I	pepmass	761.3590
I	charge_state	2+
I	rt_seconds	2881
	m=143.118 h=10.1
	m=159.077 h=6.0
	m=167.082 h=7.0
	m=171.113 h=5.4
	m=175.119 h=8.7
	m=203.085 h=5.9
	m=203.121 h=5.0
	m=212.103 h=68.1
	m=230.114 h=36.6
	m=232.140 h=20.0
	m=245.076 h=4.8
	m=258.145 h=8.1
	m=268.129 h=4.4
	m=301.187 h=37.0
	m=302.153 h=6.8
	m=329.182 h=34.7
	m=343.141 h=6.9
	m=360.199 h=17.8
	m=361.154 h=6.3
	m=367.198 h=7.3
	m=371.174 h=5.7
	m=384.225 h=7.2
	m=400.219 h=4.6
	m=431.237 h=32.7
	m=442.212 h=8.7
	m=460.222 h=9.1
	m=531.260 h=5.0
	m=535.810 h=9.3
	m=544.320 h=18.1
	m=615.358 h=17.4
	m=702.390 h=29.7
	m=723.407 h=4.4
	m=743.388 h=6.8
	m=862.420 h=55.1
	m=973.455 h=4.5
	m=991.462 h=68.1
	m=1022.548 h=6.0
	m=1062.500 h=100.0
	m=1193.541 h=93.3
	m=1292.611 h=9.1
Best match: ASAVMAEC[Carbamidomethyl]SALAQGR
Confidence in the match: 0.99
Alternatives: none in contention
PTMs: carbamidomethylation on C8 | Explained intensity: 90% | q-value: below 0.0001 | Order taken from the database: A1-S2
Fragment annotation:
| m/z | ion |
|---|---|
| 1062.500 | y10 |
| 1193.541 | y11 |
| 212.103 | b3-H2O |
| 991.462 | y9 |
| 862.420 | y8 |
| 301.187 | a4 |
| 230.114 | b3 |
| 329.182 | b4 |
| 431.237 | y4 |
| 702.390 | y7 |
| 232.140 | y2 |
| 544.320 | y5 |
| 360.199 | y3 |
| 615.358 | y6 |
| 143.118 | AV-CO internal |
| 1292.611 | y12 |
| 460.222 | b5 |
| 442.212 | b5-H2O |
| 175.119 | y1 |
| 258.145 | SAV internal |
| 384.225 | ALAQ internal |
| 302.153 | AVM internal |
| 159.077 | b2 |
| 203.085 | MA internal |
| 171.113 | AV internal |
| 531.260 | b6 |
| 973.455 | y9-H2O |

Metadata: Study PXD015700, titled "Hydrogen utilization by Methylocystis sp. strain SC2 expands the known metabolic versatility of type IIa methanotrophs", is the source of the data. Sample: Methylocystis hydrogenophila. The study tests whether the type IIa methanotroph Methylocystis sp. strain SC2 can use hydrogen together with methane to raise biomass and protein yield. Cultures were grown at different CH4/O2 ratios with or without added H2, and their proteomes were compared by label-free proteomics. The sample: strain: SC2; material: cells. Digestion was done with trypsin. Instrument: Q Exactive.